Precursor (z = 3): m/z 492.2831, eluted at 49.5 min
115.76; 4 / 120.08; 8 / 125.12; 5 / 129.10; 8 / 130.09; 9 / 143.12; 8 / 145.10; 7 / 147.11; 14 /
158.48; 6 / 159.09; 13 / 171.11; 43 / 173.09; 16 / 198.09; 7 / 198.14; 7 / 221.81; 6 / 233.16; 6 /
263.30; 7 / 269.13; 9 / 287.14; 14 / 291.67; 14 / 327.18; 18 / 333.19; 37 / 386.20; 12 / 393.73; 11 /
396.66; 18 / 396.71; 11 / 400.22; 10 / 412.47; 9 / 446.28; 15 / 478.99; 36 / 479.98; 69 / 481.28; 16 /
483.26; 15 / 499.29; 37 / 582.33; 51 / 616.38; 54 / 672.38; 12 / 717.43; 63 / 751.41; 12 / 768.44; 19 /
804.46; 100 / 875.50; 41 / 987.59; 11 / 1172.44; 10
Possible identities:
- LGASAVTASTGLLWK (99%)
Mods: none
Mass error: +5.6 ppm
Explained intensity: 64%
Backbone bonds with an ion: 10 of 14
From protein: Calcium uptake protein 1, mitochondrial (MICU1, Q9BPX6)
Location: 39-53
Residues the ladder does not order: L1-G2, A3-A5, G11-L12
Interpreted peaks: 147.11 y1, 333.19 y2, 446.28 y3, 616.38 y5, 717.43 y6, 804.46 y7, 875.50 y8, 171.11 b2, 400.22 b5, 499.29 b6, 129.10 y1-H2O, 130.09 y1-NH3, 393.73 y7-H2O 2+, 672.38 y14-H2O 2+, 481.28 b6-H2O, 582.33 b7-H2O, 143.12 a2, 145.10 TA-CO internal, 173.09 TA internal, 287.14 GASA internal, 159.09 W immonium

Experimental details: In terms of species, the sample is from Homo sapiens. The fragments were produced by HCD.